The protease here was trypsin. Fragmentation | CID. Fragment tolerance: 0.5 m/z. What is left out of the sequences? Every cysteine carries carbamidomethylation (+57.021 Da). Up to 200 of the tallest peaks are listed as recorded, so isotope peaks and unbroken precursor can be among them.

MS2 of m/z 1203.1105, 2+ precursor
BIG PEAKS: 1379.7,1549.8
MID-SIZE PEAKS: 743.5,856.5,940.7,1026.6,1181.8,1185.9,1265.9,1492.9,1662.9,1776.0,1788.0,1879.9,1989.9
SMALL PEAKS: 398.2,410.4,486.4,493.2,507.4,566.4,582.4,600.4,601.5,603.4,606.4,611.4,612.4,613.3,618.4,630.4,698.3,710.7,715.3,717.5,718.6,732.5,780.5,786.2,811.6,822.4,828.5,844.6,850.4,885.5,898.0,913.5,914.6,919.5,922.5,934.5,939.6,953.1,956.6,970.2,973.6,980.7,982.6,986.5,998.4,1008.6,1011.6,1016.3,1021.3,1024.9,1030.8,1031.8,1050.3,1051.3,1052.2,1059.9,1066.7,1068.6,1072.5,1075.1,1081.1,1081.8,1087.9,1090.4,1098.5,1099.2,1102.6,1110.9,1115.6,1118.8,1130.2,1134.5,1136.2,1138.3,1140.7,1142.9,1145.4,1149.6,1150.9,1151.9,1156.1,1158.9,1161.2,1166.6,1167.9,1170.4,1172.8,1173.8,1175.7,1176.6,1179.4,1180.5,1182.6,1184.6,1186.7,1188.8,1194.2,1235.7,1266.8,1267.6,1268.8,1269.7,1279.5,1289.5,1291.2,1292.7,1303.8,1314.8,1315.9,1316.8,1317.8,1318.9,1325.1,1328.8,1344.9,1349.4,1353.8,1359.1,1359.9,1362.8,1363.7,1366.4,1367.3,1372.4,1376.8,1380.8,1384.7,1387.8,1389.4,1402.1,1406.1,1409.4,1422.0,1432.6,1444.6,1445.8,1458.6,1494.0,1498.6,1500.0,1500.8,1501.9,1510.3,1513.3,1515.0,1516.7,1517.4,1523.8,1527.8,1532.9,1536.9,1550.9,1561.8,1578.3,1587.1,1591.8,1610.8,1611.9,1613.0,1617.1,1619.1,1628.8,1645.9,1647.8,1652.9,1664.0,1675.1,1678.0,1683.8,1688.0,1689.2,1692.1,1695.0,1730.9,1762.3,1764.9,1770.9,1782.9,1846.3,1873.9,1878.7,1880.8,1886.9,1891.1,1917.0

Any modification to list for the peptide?
The answer is no.

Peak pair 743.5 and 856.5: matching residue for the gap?
The spacing comes out at 113.0. That corresponds to leucine or isoleucine (L/I), residue mass 113.1.

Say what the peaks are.
y5	618.4
y7 +LL	844.6
y8 +E	973.6
y9 +E	1102.6
y10 +Y	1265.9
y11 +N	1379.7
y12 +L	1492.9
y13 +G	1549.8
y14 +L	1662.9
y15 +I	1776.0
y16 +D	1891.1
b5	630.4
b6 +I	743.5
b7 +L	856.5
b8 +G	913.5
b9 +L	1026.6
b10 +N	1140.7
b12 +YE	1432.6
b13 +E	1561.8
b15 +LL	1788.0
b16 +E	1917.0
y5-H2O	600.4
y13-NH3	1532.9
y14-NH3	1645.9
b3-H2O	398.2
b5-H2O	612.4
b9-H2O	1008.6
b15-NH3	1770.9
a7	828.5
a8	885.5
y5-H2O iso1	601.5
b5-H2O iso1	613.3
b8 iso1	914.6
y10 iso1	1266.8
y11 iso1	1380.8
y12 iso1	1494.0
y13 iso1	1550.9
y14 iso1	1664.0

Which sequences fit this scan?
HFMVDILGLNYEELLENSIR (confidence 99%)

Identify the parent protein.
Uncharacterized protein (NWMN_1324, A0A0H3KGE4), residues 19 to 38.

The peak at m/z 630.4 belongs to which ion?
It is b5 at m/z 630.4: the first 5 residues (HFMVD), charge 1+.

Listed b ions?
b5, b6, b7, b8, b9, b10, b12, b13, b15 and b16.